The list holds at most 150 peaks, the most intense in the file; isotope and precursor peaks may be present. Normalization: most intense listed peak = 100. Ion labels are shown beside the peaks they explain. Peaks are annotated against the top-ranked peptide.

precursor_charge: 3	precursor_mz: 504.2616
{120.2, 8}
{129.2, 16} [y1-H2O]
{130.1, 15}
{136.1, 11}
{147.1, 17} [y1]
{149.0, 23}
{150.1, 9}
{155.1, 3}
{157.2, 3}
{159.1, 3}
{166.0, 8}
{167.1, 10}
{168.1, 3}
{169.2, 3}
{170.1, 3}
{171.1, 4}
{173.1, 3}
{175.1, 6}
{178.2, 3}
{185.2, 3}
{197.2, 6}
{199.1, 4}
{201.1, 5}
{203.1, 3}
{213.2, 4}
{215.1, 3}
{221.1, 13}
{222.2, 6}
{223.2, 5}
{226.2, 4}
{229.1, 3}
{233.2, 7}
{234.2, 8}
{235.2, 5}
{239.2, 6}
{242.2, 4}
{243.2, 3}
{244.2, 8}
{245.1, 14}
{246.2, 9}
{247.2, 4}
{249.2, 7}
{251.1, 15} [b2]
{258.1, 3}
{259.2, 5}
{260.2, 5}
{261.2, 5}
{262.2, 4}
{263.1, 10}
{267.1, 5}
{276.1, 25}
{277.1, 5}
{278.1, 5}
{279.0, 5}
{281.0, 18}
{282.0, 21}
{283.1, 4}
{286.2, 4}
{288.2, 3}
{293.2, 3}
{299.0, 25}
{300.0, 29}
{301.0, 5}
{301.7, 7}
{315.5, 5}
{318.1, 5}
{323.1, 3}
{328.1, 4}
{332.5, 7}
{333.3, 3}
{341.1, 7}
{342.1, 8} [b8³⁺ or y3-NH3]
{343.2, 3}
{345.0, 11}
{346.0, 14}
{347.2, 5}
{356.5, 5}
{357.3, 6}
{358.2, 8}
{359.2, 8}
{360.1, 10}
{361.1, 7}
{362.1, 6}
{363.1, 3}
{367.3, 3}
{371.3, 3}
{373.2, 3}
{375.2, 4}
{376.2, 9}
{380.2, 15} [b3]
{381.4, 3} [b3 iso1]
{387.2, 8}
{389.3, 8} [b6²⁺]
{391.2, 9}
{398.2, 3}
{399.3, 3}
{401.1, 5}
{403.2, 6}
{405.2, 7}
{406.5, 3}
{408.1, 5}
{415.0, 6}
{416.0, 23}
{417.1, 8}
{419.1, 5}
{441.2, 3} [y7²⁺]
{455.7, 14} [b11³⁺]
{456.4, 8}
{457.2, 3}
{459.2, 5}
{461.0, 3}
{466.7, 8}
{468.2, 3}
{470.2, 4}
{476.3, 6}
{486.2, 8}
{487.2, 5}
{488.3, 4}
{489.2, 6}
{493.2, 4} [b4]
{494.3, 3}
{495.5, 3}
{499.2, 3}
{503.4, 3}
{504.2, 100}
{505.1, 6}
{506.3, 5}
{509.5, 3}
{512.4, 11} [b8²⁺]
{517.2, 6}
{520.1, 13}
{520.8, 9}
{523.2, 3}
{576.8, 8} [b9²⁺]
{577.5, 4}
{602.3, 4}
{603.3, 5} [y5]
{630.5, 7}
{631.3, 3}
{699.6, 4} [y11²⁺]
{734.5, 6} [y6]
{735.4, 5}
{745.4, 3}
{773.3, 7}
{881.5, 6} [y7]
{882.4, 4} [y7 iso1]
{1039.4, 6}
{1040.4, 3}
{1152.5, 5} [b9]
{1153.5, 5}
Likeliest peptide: IHELHFMDELVK - 99%
Modifications: none
Chemical formula: C69H107N17O19S
Calculated monoisotopic mass: 1509.7650 Da
Intensity explained: 14%
Bonds covered: 10 of 11
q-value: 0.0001
Protein: WD repeat-containing protein 62 (WDR62, O43379)
Protein positions: 518-529
Species: Homo sapiens
Measured neutral mass: 1509.763 Da
Order not shown by the fragments: L10-V11

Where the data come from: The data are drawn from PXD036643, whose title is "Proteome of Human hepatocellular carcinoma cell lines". Sample species: Homo sapiens. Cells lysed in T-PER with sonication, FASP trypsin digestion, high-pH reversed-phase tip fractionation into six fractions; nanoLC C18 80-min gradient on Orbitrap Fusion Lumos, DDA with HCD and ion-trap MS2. Proteolysis: trypsin. Spectra were acquired by HCD fragmentation. Fragment tolerance: 0.5 m/z.